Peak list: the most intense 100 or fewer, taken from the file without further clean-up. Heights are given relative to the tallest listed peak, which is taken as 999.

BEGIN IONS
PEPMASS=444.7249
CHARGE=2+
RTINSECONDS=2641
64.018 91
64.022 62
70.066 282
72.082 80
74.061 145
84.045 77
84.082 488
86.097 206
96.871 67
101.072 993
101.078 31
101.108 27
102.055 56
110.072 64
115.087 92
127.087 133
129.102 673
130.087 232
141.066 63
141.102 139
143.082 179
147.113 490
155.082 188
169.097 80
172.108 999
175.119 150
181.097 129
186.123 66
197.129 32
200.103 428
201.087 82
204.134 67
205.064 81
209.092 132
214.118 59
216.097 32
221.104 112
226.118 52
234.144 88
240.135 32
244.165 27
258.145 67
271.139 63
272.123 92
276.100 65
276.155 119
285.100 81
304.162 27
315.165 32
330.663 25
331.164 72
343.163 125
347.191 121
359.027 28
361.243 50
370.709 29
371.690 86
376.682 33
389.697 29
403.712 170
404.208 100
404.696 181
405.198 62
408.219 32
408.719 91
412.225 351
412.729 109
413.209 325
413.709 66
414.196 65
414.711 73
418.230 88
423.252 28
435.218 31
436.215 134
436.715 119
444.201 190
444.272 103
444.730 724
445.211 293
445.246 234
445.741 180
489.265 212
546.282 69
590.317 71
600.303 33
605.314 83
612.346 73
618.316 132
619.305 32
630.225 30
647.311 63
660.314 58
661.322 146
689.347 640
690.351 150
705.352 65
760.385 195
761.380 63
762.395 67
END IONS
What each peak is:
147.113  y1 +K
276.155  y2 +E
347.191  y3 +A
418.230  y4 +A
489.265  y5 +A
618.316  y6 +E
689.347  y7 +A
760.385  y8 +A
200.103  b2 +[Carbamidomethyl]-AA
271.139  b3 +A
129.102  y1-H2O
130.087  y1-NH3
258.145  y2-H2O
600.303  y6-H2O
371.690  y8-H2O 2+
101.072  a1
172.108  a2
436.215  precursor-NH3 2+
214.118  internal AAA
272.123  internal AAE
343.163  internal AAEA
84.045  immonium E-H2O
84.082  immonium K-NH3
101.108  immonium K
102.055  immonium E
436.715  precursor-NH3 2+ M+1
690.351  y7 M+1
Possible sequences:
  [Carbamidomethyl]-AAAEAAAEK (0.85)
Theoretical neutral mass: 887.4349 Da | Backbone bonds with an ion: 8 of 8 | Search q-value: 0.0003 | Measured neutral mass: 887.435 Da | Stretches of unproven order: none

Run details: The sample: organism: Synechococcus; treatment: cyanophage infection. Enzymatic digestion was performed using trypsin. Mass spectrometer Q Exactive, fragmentation HCD.